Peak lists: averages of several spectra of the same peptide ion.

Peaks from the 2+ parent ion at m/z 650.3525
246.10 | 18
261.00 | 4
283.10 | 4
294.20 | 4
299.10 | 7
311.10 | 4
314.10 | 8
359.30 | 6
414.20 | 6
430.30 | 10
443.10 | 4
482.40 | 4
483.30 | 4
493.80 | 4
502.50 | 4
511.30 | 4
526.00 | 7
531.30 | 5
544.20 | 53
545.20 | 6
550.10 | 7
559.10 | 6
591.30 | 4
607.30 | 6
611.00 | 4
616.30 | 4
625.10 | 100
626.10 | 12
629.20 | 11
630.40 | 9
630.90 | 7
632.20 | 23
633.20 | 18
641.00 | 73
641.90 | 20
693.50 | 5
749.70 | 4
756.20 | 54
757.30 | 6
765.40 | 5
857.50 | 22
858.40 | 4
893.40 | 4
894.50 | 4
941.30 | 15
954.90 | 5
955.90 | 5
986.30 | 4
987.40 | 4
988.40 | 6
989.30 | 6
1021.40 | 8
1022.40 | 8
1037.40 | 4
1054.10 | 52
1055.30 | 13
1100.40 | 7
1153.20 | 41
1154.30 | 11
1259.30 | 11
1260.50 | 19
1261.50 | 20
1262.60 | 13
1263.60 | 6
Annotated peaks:
y2: 246.10
y3: 359.30
y4: 430.30
y8: 857.50
y9^2: 493.80
b3: 314.10
b4: 443.10
b9: 941.30
b10: 1054.10
b11: 1153.20
y10-17: 1100.40
b5-18: 526.00
b6-18: 625.10
b10-17: 1037.40
y5 or b5: 544.20
b7 or y7: 756.20
prec-18^2: 641.00
y8 iso1: 858.40
b11 iso1: 1154.30
Top candidate: Q[-17.0265]AMETVINALVK [99%]
PTMs: cyclisation to pyroglutamate on Q1
Molecular formula: C57H98N14O18S
Calculated mass: 1298.6904 Da
Backbone bonds with an ion: 6 of 11
From protein: Fumarase D (fumD, P0ACX5)

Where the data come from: The biological source of the sample is Escherichia coli. Fragmentation technique: CID. Fragment m/z values are accurate only to about 0.5.